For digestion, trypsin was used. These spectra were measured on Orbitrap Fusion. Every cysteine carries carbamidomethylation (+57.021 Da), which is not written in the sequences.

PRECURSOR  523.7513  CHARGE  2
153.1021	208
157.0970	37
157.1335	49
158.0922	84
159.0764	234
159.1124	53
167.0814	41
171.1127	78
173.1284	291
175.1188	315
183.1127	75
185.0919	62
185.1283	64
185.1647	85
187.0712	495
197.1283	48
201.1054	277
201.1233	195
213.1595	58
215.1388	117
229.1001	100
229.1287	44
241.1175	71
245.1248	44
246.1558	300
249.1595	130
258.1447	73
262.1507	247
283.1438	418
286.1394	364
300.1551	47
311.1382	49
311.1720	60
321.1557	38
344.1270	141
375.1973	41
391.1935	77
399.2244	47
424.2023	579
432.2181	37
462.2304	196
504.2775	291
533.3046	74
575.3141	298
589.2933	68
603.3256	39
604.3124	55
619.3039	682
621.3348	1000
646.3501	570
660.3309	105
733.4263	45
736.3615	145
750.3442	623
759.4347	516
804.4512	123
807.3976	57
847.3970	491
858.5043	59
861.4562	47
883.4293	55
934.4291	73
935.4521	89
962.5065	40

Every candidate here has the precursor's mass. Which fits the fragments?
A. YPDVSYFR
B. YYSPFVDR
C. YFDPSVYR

C, peptide YFDPSVYR.

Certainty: almost certain, 99%
Annotated peaks:
- 175.1188: y1
- 621.3348: y5
- 311.1720: y5++
- 736.3615: y6
- 883.4293: y7
- 311.1382: b2
- 158.0922: y1-NH3
- 321.1557: y2-NH3
- 603.3256: y5-H2O
- 604.3124: y5-NH3
- 283.1438: a2
Another precursor seems to contribute: DAVLALSEAR, 2+, precursor 522.79. Ions: b2 187.0712, y2 246.1558, b3 286.1394, y3 375.1973, b4 399.2244, y4 462.2304, y5 575.3141, y6 646.3501, y7 759.4347, y8 858.5043